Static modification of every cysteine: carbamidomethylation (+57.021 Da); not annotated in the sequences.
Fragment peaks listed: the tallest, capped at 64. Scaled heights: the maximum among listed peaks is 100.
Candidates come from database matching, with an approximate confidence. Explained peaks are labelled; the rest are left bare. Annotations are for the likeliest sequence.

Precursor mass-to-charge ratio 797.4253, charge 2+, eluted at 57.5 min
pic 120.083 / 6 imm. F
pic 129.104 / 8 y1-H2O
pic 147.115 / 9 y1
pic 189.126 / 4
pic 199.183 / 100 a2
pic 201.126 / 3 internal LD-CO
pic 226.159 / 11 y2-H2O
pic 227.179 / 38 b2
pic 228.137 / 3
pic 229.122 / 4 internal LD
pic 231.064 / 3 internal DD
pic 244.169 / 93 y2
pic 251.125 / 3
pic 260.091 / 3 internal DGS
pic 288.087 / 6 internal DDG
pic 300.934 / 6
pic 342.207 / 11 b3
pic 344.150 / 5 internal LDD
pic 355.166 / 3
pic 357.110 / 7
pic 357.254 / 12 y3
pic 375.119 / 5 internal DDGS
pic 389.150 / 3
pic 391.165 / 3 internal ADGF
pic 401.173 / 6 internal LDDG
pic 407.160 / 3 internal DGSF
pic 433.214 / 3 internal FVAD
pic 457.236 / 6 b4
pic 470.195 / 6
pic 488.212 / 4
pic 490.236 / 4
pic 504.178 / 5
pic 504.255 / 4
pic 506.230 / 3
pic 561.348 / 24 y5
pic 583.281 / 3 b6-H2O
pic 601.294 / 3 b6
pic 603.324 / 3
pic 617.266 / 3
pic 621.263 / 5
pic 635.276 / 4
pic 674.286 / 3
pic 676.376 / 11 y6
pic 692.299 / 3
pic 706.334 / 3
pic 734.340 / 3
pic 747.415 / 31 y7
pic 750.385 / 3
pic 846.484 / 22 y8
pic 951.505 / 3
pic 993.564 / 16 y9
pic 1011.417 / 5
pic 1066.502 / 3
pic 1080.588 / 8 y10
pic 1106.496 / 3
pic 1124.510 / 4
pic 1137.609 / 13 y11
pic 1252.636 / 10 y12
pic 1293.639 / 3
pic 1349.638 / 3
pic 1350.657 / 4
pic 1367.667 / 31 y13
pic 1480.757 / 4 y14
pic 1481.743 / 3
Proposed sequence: ILDDGSFVADGFIPK
Certainty: 99%
Elemental formula: C74H112N16O23; Calculated monoisotopic mass: 1592.8086 Da; Precursor mass error: +17.2 ppm; Cleavages seen: 13 of 14; Residues the ladder does not order: G11-F12

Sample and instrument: Experimental condition: material: bacterial cells; medium: meat simulation medium; time: exponential growth phase. The sample was digested using trypsin. Spectra were acquired by HCD fragmentation; the instrument was Q Exactive HF-X.